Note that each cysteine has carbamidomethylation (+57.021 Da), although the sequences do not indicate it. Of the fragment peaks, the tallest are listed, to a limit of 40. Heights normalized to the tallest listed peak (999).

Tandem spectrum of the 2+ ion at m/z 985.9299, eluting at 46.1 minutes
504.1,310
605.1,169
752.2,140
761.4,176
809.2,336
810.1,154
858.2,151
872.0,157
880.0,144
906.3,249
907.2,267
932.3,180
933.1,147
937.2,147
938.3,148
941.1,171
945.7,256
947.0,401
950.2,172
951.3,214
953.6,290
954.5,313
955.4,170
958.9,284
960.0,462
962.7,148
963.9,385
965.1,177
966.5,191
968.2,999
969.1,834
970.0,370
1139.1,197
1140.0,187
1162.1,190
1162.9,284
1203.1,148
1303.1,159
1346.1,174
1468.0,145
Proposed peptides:
1) GVYAYDYGDSAGM[Oxidation]TPLM[Oxidation]K | 90%
Chemical formula: C86H127N19O30S2; Calculated monoisotopic mass: 1969.8438 Da; Explained intensity: 16%; Neutral mass: 1969.845 Da; Residues whose order the peaks leave open: G1-Y7, G8-S10, P15-K18
Peak annotations: y4 (504.1) | y5 (605.1) | y6 (752.2) | y7 (809.2) | y8 (880.0) | y11 (1139.1) | y9-17 (950.2) | y7 isotope (810.1)

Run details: The sample was digested using trypsin. Dissociation method: CID. Fragments were measured at unit resolution, so match them within 0.5 m/z.